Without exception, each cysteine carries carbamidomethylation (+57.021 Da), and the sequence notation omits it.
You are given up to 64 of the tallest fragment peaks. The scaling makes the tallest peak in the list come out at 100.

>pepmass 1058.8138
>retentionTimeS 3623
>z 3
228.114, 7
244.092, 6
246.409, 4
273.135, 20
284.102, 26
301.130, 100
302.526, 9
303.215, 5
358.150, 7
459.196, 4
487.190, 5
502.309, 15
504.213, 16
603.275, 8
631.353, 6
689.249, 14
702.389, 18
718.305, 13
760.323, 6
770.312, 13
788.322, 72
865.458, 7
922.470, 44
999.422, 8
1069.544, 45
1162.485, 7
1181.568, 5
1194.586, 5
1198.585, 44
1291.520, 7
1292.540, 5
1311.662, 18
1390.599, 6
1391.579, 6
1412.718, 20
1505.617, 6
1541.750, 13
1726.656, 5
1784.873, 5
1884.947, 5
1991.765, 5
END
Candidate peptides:
#1 YHGTDDVPNYEVDQETLEFGYAEQARK, probability 99%
Modifications: none; Calculated monoisotopic mass: 3173.4214 Da; Explained intensity: 87%; Order not fixed by the main ion series: Y1-H2, P8-N9, Q24-A25, R26-K27
Fragment annotation: 301.13: b2, 788.32: b7, 1069.54: y9, 922.47: y8, 1198.59: y10, 273.14: a2, 1412.72: y12, 702.39: y6, 1311.66: y11, 504.21: internal-PNYE, 502.31: y4, 689.25: b6, 770.31: b7-18, 1541.75: y13, 718.31: internal-PNYEVD, 603.28: internal-PNYEV, 999.42: b9, 358.15: b3, 865.46: y7, 1162.49: b10, 1291.52: b11, 244.09: internal-DQ, 631.35: y5, 1390.60: b12, 760.32: a7, 1505.62: b13, 303.22: y2, 1784.87: y15, 1181.57: y10-17, 459.20: b4

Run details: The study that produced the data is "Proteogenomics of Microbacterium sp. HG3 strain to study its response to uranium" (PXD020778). Species sampled: Microbacterium sp. Experimental condition: strain: HG3. enzyme=trypsin. The spectra were recorded on Q Exactive HF.